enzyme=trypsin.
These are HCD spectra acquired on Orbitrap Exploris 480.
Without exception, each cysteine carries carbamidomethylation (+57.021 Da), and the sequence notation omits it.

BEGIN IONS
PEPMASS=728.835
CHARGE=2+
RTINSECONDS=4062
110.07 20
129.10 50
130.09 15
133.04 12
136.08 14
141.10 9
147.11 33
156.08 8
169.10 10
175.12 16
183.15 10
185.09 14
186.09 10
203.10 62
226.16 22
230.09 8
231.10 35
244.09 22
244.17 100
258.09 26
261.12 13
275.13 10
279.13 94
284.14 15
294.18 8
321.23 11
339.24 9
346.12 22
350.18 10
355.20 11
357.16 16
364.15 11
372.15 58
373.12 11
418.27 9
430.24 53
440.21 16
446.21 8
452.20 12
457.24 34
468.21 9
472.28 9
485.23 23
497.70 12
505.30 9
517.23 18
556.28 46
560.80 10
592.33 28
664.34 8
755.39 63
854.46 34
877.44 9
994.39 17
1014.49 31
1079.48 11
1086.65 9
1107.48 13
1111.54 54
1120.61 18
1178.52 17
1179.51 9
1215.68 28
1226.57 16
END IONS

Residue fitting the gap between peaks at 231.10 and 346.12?
The residue matching the gap of 115.02 is aspartate (D), residue mass 115.03.

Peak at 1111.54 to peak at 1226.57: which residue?
The spacing comes out at 115.03. That corresponds to aspartate (D), residue mass 115.03.

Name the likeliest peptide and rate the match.
1. TEDPCVYSSTGIK - 0.99

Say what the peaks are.
755.39 is y7, 203.10 is a2, 1111.54 is y10, 129.10 is y1-H2O, 556.28 is y10++, 231.10 is b2, 854.46 is y8, 147.11 is y1, 1014.49 is y9, 592.33 is y6, 346.12 is b3, 1226.57 is y11, 357.16 is int PCV, 130.09 is y1-NH3, 136.08 is Imm-Y, 133.04 is Imm-C(cam), 505.30 is y5

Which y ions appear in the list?
y1, y5, y6, y7, y8, y9, y10 and y11.